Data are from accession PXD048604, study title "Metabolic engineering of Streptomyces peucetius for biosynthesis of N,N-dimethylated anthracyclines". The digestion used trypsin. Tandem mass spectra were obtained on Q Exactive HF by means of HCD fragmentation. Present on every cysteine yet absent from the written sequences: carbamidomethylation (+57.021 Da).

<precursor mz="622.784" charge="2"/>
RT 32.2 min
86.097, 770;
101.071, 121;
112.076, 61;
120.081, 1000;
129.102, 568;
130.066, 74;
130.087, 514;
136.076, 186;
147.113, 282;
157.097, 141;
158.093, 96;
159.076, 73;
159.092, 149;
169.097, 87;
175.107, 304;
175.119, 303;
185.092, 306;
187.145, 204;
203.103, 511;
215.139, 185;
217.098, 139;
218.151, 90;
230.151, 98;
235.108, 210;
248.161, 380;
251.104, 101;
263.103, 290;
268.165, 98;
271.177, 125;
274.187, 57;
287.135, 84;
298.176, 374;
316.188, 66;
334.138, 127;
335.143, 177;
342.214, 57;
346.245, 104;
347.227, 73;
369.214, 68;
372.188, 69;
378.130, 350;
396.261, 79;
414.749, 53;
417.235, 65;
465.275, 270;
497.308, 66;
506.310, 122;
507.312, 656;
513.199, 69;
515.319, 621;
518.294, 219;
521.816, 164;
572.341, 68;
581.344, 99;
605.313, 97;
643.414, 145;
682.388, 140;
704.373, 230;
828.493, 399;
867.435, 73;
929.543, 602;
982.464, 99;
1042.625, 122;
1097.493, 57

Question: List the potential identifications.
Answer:
- FDDYWGDKAK, probability 99%

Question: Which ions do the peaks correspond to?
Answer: 120.081 [imm(F)], 129.102 [y1-H2O+], 130.087 [y1-NH3+], 136.076 [imm(Y)], 147.113 [y1+], 159.092 [imm(W)], 218.151 [y2+], 235.108 [a2+], 263.103 [b2+], 346.245 [y3+], 372.188 [int GDKA], 378.130 [b3+], 518.294 [y5+], 704.373 [y6+], 867.435 [y7+], 982.464 [y8+], 1097.493 [y9+]

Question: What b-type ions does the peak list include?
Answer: b2 and b3.

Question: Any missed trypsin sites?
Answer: Count: 1. Location: after K8.

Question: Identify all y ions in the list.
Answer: y1, y2, y3, y5, y6, y7, y8 and y9.

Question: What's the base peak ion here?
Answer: That peak, m/z 120.081, is imm(F): the immonium ion of phenylalanine.